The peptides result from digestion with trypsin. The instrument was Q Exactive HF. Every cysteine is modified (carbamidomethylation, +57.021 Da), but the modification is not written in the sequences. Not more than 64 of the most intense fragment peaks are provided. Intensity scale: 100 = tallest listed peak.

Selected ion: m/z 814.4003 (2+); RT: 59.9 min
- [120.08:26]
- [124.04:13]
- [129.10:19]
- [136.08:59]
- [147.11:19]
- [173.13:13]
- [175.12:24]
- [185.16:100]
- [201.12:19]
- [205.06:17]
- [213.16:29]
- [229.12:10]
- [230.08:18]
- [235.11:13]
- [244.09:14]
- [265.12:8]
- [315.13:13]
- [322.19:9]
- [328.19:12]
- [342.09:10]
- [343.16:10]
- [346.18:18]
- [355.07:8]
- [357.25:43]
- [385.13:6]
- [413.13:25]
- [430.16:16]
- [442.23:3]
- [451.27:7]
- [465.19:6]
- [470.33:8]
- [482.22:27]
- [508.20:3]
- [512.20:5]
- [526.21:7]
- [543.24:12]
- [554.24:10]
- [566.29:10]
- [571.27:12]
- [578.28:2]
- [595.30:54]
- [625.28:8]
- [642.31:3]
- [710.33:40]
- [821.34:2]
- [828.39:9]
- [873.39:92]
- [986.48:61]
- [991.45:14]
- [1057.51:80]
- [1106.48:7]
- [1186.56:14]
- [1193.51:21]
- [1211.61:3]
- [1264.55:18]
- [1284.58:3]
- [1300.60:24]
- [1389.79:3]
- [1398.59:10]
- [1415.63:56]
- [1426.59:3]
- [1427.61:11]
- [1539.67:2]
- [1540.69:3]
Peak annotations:
175.12: y1 +R
322.19: y2 +F
482.22: y3 +C
595.30: y4 +I
710.33: y5 +D
873.39: y6 +Y
986.48: y7 +L
1057.51: y8 +A
1186.56: y9 +E
1300.60: y10 +N
1415.63: y11 +D
213.16: b2 +VI
328.19: b3 +D
442.23: b4 +N
571.27: b5 +E
642.31: b6 +A
465.19: y3-NH3
578.28: y4-NH3
1398.59: y11-NH3
554.24: b5-NH3
625.28: b6-NH3
185.16: a2
201.12: ID-CO internal
229.12: ID internal
230.08: DN internal
244.09: NE internal
315.13: NEA internal
343.16: IDN internal
430.16: DNEA internal
120.08: imm(F)
136.08: imm(Y)
Candidates, best first:
* VIDNEALYDICFR [0.45]
* VLDNEALYDICFR [0.45]
These differ only by I and L, which have the same mass.
Measured neutral mass: 1626.786 Da